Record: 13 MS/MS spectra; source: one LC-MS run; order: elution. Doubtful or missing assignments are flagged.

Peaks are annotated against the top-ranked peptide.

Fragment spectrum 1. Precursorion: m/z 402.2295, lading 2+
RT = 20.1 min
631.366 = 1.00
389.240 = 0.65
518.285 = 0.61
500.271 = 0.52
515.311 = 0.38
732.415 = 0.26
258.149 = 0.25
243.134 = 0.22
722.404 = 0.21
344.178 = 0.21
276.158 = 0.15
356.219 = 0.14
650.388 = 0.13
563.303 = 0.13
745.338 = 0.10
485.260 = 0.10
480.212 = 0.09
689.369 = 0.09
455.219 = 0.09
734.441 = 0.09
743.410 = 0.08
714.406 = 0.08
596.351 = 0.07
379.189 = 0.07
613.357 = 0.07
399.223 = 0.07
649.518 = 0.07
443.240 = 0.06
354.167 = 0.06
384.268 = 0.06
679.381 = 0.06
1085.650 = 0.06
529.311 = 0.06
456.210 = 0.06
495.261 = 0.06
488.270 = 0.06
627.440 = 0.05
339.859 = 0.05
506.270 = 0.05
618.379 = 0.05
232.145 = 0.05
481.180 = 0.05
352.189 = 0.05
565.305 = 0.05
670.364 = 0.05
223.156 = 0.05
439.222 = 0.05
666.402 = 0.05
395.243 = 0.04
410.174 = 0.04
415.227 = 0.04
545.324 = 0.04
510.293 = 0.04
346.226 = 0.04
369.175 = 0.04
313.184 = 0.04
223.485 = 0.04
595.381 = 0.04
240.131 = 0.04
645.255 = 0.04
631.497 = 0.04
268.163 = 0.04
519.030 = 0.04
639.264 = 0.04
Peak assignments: internal LE (243.134), y2-H2O (258.149), b3-H2O (268.163), y2 (276.158), internal LEI (356.219), y3 (389.240), b4 (415.227), internal LEIE (485.260), y4-H2O (500.271), b5-H2O (510.293), y4 (518.285), y5-H2O (613.357), y5 (631.366), y6-H2O (714.406), y6 (732.415)
Peptide call: ATLEIEK - 0.99
Modifications: none
Share of listed intensity explained: 54%
Bonds covered: 5 of 6
Species: Flavobacterium johnsoniae

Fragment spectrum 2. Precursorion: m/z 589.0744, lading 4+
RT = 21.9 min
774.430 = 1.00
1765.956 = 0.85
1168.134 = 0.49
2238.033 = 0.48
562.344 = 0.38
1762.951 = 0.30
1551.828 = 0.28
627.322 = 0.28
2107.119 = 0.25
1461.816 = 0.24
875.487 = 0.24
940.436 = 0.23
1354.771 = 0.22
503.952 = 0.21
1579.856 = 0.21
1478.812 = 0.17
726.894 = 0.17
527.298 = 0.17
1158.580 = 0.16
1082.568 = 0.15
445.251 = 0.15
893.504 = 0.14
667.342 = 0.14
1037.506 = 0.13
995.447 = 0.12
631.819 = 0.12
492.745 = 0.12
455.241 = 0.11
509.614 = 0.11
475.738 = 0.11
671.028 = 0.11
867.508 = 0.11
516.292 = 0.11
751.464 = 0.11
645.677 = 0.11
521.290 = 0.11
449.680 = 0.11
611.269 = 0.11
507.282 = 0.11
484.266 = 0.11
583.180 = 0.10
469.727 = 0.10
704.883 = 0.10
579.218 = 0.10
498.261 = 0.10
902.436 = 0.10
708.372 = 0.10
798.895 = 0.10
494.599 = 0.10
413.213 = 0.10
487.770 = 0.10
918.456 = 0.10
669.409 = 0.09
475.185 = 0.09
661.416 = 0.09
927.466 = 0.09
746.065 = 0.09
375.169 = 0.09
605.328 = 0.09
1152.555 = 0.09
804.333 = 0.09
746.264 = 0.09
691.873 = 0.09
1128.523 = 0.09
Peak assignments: y9^2+ (487.770), b14^3+ (527.298), y18^3+ (671.028), y7 (774.430), y8 (875.487), b13 (1478.812), b14 (1579.856)
Peptide call: VKDMIEHSLKPTVTPDTSVKK - 0.60

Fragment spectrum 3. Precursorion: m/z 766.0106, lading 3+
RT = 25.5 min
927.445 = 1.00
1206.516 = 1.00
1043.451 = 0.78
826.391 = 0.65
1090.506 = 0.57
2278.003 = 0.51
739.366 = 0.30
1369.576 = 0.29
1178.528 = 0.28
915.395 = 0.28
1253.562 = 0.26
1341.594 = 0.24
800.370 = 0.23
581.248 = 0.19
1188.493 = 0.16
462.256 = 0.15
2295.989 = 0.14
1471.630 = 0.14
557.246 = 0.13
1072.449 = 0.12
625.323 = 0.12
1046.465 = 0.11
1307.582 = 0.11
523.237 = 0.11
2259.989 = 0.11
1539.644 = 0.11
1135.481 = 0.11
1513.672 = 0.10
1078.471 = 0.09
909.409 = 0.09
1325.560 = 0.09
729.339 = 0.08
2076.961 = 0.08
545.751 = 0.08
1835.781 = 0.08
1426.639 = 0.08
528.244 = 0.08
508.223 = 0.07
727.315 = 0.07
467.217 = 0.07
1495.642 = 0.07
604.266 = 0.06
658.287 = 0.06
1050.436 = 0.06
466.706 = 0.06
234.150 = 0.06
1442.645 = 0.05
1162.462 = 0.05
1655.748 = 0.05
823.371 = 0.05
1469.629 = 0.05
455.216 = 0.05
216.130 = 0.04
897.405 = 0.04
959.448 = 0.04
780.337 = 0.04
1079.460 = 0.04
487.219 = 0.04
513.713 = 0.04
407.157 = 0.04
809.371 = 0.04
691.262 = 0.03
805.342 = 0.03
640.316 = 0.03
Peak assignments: y2-H2O (216.130), internal DQY (407.157), y8-H2O^2+ (455.216), y4 (462.256), b10-NH3^2+ (513.713), y9^2+ (545.751), b5 (557.246), y5 (625.323), b6 (658.287), b13-NH3^2+ (727.315), b7 (729.339), y6 (739.366), b8 (800.370), y7-NH3 (809.371), y7 (826.391), b9 (915.395), y8 (927.445), b10 (1043.451), y9 (1090.506), a11 (1178.528), b11-H2O (1188.493), b11 (1206.516), y10 (1253.562), b12 (1369.576), b14-H2O (1539.644)
Peptide call: GYAQHTAADQYYTSNYDLSK - 0.99
Modifications: none
Share of listed intensity explained: 66%
Bonds covered: 12 of 19
Species: Flavobacterium johnsoniae

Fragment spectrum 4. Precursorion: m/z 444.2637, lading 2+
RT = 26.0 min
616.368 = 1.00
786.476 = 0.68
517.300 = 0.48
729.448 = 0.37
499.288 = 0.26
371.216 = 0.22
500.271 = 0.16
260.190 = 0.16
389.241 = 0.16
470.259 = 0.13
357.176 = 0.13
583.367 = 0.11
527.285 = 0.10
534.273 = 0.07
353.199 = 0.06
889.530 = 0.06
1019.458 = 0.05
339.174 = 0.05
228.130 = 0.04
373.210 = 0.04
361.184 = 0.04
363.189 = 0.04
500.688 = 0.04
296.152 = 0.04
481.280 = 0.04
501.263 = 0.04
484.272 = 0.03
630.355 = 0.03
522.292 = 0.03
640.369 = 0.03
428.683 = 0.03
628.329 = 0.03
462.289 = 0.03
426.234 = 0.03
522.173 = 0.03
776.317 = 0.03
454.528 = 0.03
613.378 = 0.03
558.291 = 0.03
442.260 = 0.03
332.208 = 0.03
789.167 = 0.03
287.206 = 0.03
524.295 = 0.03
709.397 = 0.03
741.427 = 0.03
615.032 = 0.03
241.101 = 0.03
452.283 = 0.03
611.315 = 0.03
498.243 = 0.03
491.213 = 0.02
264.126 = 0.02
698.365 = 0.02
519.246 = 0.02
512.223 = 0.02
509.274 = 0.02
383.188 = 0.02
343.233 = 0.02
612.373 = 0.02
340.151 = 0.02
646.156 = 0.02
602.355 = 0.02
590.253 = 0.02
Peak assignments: internal VQE (357.176), y3 (389.241), internal LVQE (470.259), b5-H2O (481.280), b5 (499.288), y4-NH3 (500.271), y4 (517.300), y5 (616.368), b6 (628.329), y6 (729.448), b7 (741.427), y7 (786.476)
Peptide call: TGLVQELK - 0.99
Modifications: none
Share of listed intensity explained: 62%
Bonds covered: 7 of 7

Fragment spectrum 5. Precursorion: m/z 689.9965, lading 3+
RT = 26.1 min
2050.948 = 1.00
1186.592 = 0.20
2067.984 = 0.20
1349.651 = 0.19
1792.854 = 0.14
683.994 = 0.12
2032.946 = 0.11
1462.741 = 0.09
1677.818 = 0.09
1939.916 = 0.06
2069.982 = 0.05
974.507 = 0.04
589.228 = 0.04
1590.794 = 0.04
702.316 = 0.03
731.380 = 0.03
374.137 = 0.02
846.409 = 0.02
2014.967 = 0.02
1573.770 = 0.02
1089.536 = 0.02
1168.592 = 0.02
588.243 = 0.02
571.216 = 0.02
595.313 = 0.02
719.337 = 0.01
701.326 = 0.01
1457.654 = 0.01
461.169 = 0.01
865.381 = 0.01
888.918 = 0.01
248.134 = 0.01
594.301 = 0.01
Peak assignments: b3-NH3 (374.137), b4-NH3 (461.169), b5-H2O (588.243), b5-NH3 (589.228), precursor-H2O^3+ (683.994), b6-H2O (701.326), b6-NH3 (702.316), b6 (719.337), y7 (731.380), y8 (846.409), b7-NH3 (865.381), y9 (974.507), y10 (1089.536), y11-H2O (1168.592), y11 (1186.592), y12 (1349.651), b12-NH3 (1457.654), y13 (1462.741), y14-NH3 (1573.770), y14 (1590.794), y15 (1677.818), y16 (1792.854), y17 (1939.916), precursor (2067.984)
Peptide call: QFDSQIYPDKDHGIYGGK - 0.99
Modifications: none
Share of listed intensity explained: 54%
Bonds covered: 11 of 17
Species: Flavobacterium johnsoniae

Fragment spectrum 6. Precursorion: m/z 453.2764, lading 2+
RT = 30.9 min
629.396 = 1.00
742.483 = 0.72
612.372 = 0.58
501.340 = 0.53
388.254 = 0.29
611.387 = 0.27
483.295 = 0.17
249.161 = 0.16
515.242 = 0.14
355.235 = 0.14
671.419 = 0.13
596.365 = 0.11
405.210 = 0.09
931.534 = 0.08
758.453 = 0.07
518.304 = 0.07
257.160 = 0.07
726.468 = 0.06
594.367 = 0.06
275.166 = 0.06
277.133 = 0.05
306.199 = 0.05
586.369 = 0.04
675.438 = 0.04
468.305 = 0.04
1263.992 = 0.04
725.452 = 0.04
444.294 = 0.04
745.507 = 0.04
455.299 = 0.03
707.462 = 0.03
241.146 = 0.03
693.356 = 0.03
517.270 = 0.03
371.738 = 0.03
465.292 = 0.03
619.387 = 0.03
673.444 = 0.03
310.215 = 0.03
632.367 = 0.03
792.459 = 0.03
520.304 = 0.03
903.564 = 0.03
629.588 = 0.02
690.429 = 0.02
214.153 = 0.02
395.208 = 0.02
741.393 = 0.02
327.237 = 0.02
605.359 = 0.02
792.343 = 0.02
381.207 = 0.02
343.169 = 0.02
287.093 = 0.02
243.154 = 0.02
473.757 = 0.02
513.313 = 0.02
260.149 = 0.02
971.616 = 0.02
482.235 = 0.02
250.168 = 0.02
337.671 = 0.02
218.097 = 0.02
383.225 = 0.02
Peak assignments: a2 (249.161), y2-H2O (257.160), y2 (275.166), internal LQI (355.235), y6^2+ (371.738), y3 (388.254), b3 (405.210), y4 (501.340), b4 (518.304), y5-NH3 (612.372), y5 (629.396), y6-NH3 (725.452), y6 (742.483)
Peptide call: YLQILQK - 0.99
Modifications: none
Share of listed intensity explained: 62%
Bonds covered: 5 of 6

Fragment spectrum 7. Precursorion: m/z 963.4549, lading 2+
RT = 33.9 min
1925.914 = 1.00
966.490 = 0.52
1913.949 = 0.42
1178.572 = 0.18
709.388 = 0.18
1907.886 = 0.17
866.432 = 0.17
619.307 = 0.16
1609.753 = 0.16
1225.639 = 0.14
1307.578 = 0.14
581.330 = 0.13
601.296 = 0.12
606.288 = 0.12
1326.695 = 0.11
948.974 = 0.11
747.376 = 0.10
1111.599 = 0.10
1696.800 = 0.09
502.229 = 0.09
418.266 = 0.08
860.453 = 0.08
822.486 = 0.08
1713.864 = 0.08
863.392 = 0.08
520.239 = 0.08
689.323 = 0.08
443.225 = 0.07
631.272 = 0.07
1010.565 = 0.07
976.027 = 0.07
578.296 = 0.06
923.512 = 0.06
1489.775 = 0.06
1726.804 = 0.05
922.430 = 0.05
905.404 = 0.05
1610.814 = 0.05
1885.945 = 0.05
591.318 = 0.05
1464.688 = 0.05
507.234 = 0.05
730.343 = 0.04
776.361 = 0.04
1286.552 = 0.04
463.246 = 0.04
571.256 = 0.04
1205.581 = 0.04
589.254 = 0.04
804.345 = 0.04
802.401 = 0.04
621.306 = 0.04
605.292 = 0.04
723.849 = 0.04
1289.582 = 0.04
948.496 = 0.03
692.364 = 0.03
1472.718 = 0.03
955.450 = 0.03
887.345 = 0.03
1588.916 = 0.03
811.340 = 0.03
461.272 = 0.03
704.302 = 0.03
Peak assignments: y4 (461.272), b5-H2O (502.229), b5 (520.239), a6 (591.318), b6-H2O (601.296), b6 (619.307), b7-H2O (730.343), y7 (747.376), y8 (860.453), y16^2+ (863.392), y12-H2O (1289.582), y12 (1307.578)
Peptide call: TVDFGVEGC(cam)TLDNGNTVK - 0.90
Modifications: carbamidomethylation on C9
Share of listed intensity explained: 16%
Bonds covered: 6 of 17
Species: Flavobacterium johnsoniae

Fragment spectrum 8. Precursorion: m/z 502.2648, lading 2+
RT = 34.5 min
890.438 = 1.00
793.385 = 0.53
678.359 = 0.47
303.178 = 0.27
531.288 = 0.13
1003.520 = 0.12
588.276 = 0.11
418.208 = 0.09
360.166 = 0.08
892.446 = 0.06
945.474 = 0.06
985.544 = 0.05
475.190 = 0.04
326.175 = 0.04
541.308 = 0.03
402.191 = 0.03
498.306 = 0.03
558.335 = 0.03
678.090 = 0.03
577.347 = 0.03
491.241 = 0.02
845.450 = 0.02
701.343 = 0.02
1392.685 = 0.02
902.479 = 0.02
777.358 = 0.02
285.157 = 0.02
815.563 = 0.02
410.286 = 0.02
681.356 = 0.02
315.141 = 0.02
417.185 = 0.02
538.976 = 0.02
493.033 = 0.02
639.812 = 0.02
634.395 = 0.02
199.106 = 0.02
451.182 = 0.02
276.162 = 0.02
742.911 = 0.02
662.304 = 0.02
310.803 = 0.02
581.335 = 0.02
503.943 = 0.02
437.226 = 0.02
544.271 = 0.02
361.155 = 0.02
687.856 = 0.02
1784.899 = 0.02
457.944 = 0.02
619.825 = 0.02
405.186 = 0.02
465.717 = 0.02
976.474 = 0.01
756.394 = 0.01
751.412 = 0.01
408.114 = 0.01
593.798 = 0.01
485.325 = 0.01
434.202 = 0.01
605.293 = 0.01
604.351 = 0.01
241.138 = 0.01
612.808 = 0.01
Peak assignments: y2 (303.178), b3 (326.175), y3 (418.208), y4 (531.288), y5 (678.359), b6 (701.343), y6 (793.385), y7 (890.438), precursor (1003.520)
Peptide call: LPDFIDQR - 0.99
Modifications: none
Share of listed intensity explained: 67%
Bonds covered: 6 of 7

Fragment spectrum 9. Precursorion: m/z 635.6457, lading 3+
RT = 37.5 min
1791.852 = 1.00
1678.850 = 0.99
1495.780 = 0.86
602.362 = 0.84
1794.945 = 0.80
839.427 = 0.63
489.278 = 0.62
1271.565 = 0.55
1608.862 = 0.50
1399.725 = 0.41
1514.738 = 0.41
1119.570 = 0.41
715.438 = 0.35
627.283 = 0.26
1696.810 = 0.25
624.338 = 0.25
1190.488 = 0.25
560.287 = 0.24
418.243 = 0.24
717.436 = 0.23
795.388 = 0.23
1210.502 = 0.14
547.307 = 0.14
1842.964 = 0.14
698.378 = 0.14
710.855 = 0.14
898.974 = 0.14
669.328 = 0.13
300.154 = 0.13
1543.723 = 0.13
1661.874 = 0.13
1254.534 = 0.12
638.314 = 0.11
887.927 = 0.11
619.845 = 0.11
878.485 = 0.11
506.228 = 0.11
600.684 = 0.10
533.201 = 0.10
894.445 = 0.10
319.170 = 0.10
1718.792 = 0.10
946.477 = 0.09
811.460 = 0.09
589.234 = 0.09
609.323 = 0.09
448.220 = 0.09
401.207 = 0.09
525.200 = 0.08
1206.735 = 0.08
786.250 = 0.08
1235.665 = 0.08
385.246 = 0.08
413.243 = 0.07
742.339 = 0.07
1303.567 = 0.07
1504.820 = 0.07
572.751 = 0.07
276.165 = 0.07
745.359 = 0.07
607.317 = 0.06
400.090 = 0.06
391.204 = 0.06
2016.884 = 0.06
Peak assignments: y3 (319.170), b3 (391.204), y4-NH3 (401.207), y4 (418.243), y5 (489.278), b4 (506.228), y6 (602.362), y7 (715.438), y15-NH3^2+ (887.927), b9 (1190.488), b10 (1303.567), y12 (1399.725), y13 (1514.738), y15 (1791.852)
Peptide call: INYDYDDKYLLAVSGR - 0.90
Modifications: none
Share of listed intensity explained: 32%
Bonds covered: 8 of 15
Species: Flavobacterium johnsoniae

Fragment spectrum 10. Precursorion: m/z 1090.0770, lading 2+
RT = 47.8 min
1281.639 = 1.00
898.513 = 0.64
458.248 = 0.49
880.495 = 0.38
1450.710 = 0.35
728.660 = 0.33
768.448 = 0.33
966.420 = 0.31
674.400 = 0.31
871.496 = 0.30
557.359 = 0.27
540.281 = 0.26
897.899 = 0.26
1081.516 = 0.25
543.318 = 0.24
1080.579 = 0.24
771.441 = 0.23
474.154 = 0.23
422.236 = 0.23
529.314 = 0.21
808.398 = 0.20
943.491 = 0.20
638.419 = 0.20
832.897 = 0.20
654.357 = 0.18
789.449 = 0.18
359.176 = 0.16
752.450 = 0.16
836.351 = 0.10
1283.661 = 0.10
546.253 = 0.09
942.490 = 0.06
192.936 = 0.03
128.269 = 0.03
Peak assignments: b3 (359.176), b4 (458.248), b5-NH3 (540.281), b7-NH3 (752.450), b8-H2O (880.495), b8 (898.513), y9 (942.490), y12 (1281.639)
Peptide call: MLNVVLVEPEIPNNTGNIGR - 0.60

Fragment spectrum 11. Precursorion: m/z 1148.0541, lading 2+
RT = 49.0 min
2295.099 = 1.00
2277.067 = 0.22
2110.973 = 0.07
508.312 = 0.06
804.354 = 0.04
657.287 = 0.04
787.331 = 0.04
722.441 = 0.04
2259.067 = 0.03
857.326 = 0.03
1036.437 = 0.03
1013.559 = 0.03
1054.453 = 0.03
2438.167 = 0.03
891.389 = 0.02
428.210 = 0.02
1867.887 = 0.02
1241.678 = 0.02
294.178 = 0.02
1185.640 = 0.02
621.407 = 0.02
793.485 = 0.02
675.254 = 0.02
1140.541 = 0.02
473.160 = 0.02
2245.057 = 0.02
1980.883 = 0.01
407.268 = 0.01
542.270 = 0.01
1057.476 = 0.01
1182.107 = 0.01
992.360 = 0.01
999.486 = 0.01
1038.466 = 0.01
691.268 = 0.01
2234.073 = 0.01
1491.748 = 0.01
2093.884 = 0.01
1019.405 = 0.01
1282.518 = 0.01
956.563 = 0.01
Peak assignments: y2 (294.178), y3 (407.268), b4 (428.210), internal NEND (473.160), y4 (508.312), y5 (621.407), b6 (657.287), y6 (722.441), b7-NH3 (787.331), y7 (793.485), b7 (804.354), b8 (891.389), y8 (956.563), y9 (1013.559), b9-H2O (1036.437), b9 (1054.453), b12 (1282.518), y14 (1491.748), y17 (1867.887), y19 (2110.973), precursor (2295.099)
Peptide call: AINENDFSYGGNGYATLTLFK - 0.99
Modifications: none
Share of listed intensity explained: 75%
Bonds covered: 14 of 20
Species: Flavobacterium johnsoniae

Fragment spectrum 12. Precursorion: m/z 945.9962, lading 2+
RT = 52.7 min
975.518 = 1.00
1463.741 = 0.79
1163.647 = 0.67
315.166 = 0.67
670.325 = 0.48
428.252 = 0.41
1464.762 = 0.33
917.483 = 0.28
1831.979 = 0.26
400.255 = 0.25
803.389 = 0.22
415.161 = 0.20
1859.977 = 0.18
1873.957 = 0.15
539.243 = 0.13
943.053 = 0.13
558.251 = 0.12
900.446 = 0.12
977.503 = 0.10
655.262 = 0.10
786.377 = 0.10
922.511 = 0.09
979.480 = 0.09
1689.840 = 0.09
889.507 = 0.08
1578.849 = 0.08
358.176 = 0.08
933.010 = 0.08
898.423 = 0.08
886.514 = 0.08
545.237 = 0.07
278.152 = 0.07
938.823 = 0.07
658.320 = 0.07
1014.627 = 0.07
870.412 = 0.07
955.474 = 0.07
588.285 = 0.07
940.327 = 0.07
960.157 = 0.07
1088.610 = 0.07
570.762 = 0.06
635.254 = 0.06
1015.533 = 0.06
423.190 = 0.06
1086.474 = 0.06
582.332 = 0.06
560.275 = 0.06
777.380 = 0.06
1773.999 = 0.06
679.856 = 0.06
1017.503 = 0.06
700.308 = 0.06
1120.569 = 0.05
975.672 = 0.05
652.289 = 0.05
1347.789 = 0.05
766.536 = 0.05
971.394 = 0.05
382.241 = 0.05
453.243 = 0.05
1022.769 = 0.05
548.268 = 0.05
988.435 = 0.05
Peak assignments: b3 (315.166), a4 (400.255), b4 (428.252), b7-NH3 (786.377), b7 (803.389), y9 (975.518), y10 (1088.610), y13 (1463.741)
Peptide call: TVNLPDYIPLSMSAIEK - 0.90
Modifications: none
Share of listed intensity explained: 37%
Bonds covered: 4 of 16
Species: Flavobacterium johnsoniae

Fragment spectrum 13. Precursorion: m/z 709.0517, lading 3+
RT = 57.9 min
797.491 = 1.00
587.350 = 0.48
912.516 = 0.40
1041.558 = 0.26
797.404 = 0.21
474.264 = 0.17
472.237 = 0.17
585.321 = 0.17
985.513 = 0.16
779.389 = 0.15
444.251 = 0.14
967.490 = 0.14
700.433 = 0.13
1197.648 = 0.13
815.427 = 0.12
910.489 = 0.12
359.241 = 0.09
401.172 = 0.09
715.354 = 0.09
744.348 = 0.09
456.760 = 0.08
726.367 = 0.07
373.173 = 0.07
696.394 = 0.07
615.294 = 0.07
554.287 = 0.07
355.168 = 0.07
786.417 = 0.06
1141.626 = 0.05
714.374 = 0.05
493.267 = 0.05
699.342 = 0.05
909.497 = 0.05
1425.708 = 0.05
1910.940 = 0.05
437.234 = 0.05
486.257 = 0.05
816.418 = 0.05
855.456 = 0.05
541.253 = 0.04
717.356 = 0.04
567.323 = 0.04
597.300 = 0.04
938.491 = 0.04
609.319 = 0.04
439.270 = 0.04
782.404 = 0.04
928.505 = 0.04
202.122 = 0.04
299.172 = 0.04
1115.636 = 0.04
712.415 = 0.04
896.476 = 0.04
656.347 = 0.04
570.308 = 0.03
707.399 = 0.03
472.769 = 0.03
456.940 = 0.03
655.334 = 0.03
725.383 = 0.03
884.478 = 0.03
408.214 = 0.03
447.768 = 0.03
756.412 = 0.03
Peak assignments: b4-H2O (355.168), y3 (359.241), b4 (373.173), y8^2+ (456.760), b5 (472.237), y4 (474.264), b6-H2O (567.323), b6 (585.321), y5 (587.350), y6 (700.433), b7 (714.374), b8-H2O (797.404), y7 (797.491), b8 (815.427), b9-H2O (910.489), y8 (912.516), b9 (928.505), b10 (985.513), y9 (1041.558), y11 (1197.648), b14 (1425.708)
Peptide call: AATEVLETLGVEDPILDIAR - 0.99
Modifications: none
Share of listed intensity explained: 63%
Bonds covered: 14 of 19
Species: Flavobacterium johnsoniae

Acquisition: Organism: Flavobacterium johnsoniae. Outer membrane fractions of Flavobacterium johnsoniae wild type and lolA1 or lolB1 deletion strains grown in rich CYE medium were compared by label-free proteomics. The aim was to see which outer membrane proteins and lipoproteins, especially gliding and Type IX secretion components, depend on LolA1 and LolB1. The digesting enzyme was trypsin. Instrument of acquisition: timsTOF Pro.